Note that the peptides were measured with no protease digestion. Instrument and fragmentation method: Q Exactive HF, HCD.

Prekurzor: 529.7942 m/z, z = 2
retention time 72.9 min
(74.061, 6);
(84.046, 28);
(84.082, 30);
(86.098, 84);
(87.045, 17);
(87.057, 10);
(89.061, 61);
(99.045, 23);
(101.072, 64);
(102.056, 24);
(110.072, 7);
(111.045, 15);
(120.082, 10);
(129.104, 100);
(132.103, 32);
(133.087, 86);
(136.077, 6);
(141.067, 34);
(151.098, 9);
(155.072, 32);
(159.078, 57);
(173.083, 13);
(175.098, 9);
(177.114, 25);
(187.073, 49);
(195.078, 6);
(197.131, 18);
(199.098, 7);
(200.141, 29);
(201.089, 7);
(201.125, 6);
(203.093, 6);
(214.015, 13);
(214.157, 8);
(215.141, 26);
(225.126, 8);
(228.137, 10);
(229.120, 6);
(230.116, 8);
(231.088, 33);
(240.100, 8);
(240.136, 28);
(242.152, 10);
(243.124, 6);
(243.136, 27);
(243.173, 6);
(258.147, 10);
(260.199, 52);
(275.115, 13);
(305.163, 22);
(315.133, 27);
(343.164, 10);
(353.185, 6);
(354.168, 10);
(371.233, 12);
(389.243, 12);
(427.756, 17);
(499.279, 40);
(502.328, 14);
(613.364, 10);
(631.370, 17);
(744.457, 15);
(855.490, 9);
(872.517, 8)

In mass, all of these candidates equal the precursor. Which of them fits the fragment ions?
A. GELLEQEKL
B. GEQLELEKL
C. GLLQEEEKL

The answer is B.

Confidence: 99%
Identified fragments: 86.098 -> immonium L/I, 101.072 -> immonium Q, 159.078 -> a2+, 260.199 -> y2+, 187.073 -> b2+, 132.103 -> y1+, 84.082 -> immonium K-NH3, 84.046 -> immonium E-H2O, 315.133 -> b3+, 102.056 -> immonium E, 631.370 -> y5+, 427.756 -> y7-H2O++, 744.457 -> y6+, 502.328 -> y4+, 371.233 -> y3-H2O+, 389.243 -> y3+, 613.364 -> y5-H2O+, 855.490 -> y7-NH3+, 872.517 -> y7+, 243.173 -> y2-NH3+